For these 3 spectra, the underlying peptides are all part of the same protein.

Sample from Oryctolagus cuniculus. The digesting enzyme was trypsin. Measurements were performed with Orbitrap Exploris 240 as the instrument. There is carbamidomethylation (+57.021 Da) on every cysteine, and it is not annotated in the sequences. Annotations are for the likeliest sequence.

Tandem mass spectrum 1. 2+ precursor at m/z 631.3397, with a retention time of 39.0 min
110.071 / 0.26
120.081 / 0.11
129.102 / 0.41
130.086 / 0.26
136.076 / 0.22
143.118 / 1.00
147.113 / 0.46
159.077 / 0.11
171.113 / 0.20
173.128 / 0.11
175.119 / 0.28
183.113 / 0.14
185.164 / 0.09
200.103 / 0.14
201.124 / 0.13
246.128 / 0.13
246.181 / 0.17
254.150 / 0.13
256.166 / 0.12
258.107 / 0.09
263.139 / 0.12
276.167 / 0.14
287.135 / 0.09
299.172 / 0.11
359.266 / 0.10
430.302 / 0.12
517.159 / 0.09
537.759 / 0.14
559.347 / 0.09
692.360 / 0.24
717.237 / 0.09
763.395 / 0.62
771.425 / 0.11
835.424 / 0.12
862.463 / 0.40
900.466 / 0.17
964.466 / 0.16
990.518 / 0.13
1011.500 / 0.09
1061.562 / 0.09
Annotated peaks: 173.128 [a2]; 175.119 [y1]; 183.113 [b2-H2O]; 201.124 [b2]; 254.150 [b3-H2O]; 287.135 [y2-NH3]; 299.172 [internal AQV]; 692.360 [y6]; 763.395 [y7]; 862.463 [y8]; 990.518 [y9]; 1061.562 [y10]
Shortlist: {"LSAQVASLTSER": "99%"}

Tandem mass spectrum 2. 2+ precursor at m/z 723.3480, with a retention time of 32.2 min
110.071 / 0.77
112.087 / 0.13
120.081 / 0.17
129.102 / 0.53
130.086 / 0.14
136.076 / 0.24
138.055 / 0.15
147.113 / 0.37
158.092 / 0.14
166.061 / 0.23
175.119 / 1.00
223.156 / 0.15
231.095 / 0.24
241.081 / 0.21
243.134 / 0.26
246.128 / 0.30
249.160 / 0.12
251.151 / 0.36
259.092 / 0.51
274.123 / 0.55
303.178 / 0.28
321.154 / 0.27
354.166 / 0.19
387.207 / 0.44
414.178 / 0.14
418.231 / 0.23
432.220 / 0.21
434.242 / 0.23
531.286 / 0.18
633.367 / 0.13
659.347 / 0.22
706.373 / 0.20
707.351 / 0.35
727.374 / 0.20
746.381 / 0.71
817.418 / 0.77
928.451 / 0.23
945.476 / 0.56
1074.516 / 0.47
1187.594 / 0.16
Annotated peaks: 112.087 [imm. R-NH3]; 158.092 [y1-NH3]; 175.119 [y1]; 231.095 [a2]; 241.081 [b2-H2O]; 243.134 [internal EL]; 259.092 [b2]; 303.178 [y3]; 354.166 [b3-H2O]; 432.220 [y4]; 531.286 [y5]; 659.347 [y6]; 746.381 [y7]; 817.418 [y8]; 928.451 [y9-NH3]; 945.476 [y9]; 1074.516 [y10]; 1187.594 [y11]
Shortlist: {"EELEQASQVEGAR": "99%"}

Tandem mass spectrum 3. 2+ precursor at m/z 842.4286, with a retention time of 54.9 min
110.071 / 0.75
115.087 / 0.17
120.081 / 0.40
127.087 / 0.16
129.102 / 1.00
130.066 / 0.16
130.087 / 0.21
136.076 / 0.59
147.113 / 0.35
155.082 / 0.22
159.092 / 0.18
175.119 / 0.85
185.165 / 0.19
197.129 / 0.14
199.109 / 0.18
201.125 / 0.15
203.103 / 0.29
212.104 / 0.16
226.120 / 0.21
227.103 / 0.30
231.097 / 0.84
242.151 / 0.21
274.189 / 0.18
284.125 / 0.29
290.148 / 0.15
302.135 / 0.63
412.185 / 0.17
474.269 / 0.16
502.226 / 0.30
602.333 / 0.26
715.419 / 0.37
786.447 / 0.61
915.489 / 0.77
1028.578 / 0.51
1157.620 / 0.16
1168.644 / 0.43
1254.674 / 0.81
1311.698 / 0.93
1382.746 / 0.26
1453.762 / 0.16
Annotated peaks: 127.087 [internal GP-CO]; 155.082 [internal GP]; 175.119 [y1]; 199.109 [internal PE-CO]; 203.103 [a2]; 226.120 [internal AGP]; 227.103 [internal PE]; 231.097 [b2]; 242.151 [internal LQ]; 274.189 [y2]; 284.125 [b3-H2O]; 302.135 [b3]; 412.185 [b5-H2O]; 474.269 [y4]; 602.333 [y5]; 715.419 [y6]; 786.447 [y7]; 915.489 [y8]; 1028.578 [y9]; 1157.620 [y10]; 1254.674 [y11]; 1311.698 [y12]; 1382.746 [y13]; 1453.762 [y14]
Shortlist: {"TEAAGPELEALQAEVR": "99%"}

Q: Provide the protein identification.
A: Nuclear mitotic apparatus protein 1 (NUMA1, G1U6N8).